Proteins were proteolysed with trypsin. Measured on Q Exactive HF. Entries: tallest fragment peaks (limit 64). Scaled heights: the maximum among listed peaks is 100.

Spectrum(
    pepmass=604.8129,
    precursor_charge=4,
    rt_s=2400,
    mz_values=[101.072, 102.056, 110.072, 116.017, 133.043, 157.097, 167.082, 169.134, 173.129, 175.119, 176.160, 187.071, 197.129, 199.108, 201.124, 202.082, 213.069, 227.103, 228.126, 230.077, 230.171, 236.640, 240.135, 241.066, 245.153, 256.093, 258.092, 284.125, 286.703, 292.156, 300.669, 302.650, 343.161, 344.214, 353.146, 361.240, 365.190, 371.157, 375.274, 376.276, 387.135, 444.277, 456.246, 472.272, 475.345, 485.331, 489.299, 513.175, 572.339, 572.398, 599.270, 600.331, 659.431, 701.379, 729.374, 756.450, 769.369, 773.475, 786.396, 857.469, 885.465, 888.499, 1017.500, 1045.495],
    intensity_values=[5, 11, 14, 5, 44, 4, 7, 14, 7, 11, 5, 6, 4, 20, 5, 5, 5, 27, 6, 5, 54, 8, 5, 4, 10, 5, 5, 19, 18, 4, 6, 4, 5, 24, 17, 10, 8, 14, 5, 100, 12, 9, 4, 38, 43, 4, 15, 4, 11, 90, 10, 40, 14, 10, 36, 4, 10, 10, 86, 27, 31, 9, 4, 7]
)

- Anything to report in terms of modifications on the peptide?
  Yes. Modification entry: a TMT 6/10/11-plex tag on the N-terminus, carbamidomethylation on C7 and a TMT 6/10/11-plex tag on K18.

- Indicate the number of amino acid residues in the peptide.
  The peptide is 18 residues long.

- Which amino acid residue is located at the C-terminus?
  Lysine [K].

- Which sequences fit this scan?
  [TMT6plex]-NQQEGVC[Carbamidomethyl]PEGSIDNSPVK[TMT6plex]
Estimated confidence: 99%
Also possible: n/a

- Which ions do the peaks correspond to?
  376.276 [y1], 572.398 [y3], 786.396 [b5], 230.171 [tag ion], 133.043 [C(cam) immonium], 475.345 [y2], 600.331 [b3], 472.272 [b2], 729.374 [b4], 885.465 [b6], 857.469 [a6], 227.103 [internal PE], 344.214 [b1], 199.108 [internal PE-CO], 284.125 [internal PEG], 286.703 [y3++], 169.134 [internal PV-CO], 659.431 [y4], 371.157 [internal PEGS], 387.135 [internal C[Carbamidomethyl]PE], 102.056 [E immonium], 572.339 [a3], 773.475 [y5], 701.379 [a4], 769.369 [b5-NH3], 599.270 [internal PEGSID], 444.277 [a2], 888.499 [y6], 1045.495 [b7], 173.129 [internal SI-CO], 187.071 [internal EG], 101.072 [Q immonium], 258.092 [internal C[Carbamidomethyl]P], 201.124 [internal SI], 230.077 [internal DN], 202.082 [internal NS], 343.161 [internal IDN], 1017.500 [a7], 197.129 [internal PV], 157.097 [internal GV], 756.450 [y5-NH3]

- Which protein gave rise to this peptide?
  Serotransferrin (Tf, Q921I1), residues 344 to 361.

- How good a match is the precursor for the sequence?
  Taking 604.8099 as the calculated m/z, the error equals +4.9 ppm.

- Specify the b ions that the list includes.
  b1, b2, b3, b4, b5, b6 and b7.